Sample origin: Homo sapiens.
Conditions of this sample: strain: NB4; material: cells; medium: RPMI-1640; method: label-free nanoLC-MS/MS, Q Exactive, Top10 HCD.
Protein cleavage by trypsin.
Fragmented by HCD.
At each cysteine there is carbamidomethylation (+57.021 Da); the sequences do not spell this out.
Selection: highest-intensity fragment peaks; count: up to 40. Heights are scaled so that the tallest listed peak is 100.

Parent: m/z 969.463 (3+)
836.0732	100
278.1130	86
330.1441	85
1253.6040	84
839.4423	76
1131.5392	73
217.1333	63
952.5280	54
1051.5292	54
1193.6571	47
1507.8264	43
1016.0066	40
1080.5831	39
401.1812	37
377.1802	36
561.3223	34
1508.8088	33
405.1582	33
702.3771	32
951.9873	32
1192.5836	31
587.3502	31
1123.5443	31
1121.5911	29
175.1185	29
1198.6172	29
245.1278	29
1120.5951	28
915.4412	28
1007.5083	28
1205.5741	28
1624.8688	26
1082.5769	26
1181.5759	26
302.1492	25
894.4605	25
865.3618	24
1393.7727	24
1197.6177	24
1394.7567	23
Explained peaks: {"175.1185": "y1", "587.3502": "y5", "702.3771": "y6", "839.4423": "y7", "952.5280": "y8", "1080.5831": "y9", "1193.6571": "y10", "1393.7727": "y12", "1016.0066": "y17^2", "1051.5292": "y18^2", "1131.5392": "y19^2", "1253.6040": "y21^2", "330.1441": "b3", "401.1812": "b4", "1007.5083": "y17-NH3^2", "302.1492": "a3", "217.1333": "int. PF-CO", "245.1278": "int. PF", "405.1582": "int. PFC"}
Candidates, best first:
1) (pyro)-QAFAPFCAEDYTESLLQLHDAEIVR: 99%
Modified residues: cyclisation to pyroglutamate on the N-terminus
Calculated monoisotopic mass: 2905.3593 Da
Share of listed intensity explained: 54%
Source protein: Protein regulator of cytokinesis 1 (PRC1, O43663)
Residues: 316-340